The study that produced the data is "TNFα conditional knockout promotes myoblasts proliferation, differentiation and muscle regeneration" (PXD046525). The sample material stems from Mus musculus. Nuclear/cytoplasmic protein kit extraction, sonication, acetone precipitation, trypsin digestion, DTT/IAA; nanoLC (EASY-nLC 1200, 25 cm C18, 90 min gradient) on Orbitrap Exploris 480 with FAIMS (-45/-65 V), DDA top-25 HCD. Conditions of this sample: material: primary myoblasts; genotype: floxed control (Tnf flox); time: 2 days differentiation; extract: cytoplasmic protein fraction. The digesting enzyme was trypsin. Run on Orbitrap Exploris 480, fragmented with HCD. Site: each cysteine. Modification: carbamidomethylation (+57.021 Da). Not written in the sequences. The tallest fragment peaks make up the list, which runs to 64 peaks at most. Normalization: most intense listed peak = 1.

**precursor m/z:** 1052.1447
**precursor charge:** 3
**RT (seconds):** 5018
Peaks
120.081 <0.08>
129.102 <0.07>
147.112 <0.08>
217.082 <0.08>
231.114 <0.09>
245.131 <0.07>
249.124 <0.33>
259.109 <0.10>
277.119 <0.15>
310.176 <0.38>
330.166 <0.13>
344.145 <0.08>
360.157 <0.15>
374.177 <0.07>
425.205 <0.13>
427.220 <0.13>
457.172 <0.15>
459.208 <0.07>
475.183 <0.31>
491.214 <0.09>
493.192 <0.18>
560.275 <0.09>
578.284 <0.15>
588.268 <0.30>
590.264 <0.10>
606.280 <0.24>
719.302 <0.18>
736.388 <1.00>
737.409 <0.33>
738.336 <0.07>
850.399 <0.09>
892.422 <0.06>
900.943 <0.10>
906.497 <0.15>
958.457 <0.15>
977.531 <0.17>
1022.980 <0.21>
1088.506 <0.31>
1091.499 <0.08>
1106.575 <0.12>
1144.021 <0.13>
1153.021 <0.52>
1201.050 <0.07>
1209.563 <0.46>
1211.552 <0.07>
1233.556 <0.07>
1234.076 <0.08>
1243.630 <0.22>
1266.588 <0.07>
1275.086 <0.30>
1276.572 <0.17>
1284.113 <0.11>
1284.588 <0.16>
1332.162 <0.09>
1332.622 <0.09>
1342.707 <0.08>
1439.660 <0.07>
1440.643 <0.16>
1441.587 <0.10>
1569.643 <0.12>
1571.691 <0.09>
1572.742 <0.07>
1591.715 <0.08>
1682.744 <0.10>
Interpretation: EFTDLMIEMEDQTNDVHEAGIPTLDYK, probability 99%
PTMs: none
Chemical formula: C136H208N32O50S2
Error: -1.1 ppm
Explained intensity: 73%
Cleavages seen: 18 of 26
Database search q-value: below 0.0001
Annotated peaks: 120.081 [immonium F]; 129.102 [y(1)-H2O]; 147.112 [y(1)]; 217.082 [internal TD]; 245.131 [internal LM]; 249.124 [a(2)]; 259.109 [b(2)-H2O]; 277.119 [b(2)]; 310.176 [y(2)]; 330.166 [internal TDL]; 360.157 [b(3)-H2O]; 374.177 [internal MIE]; 425.205 [y(3)]; 427.220 [internal PTLD]; 475.183 [b(4)-H2O]; 493.192 [b(4)]; 578.284 [a(5)]; 588.268 [b(5)-H2O]; 606.280 [b(5)]; 719.302 [b(6)-H2O]; 736.388 [y(6)]; 850.399 [b(7)]; 892.422 [y(16)-NH3²⁺]; 900.943 [y(16)²⁺]; 906.497 [y(8)]; 958.457 [y(17)²⁺]; 977.531 [y(9)]; 1022.980 [y(18)²⁺]; 1088.506 [y(19)²⁺]; 1106.575 [y(10)]; 1144.021 [y(20)-H2O²⁺]; 1153.021 [y(20)²⁺]; 1201.050 [y(21)-NH3²⁺]; 1209.563 [y(21)²⁺]; 1243.630 [y(11)]; 1275.086 [y(22)²⁺]; 1342.707 [y(12)]; 1439.660 [y(25)²⁺]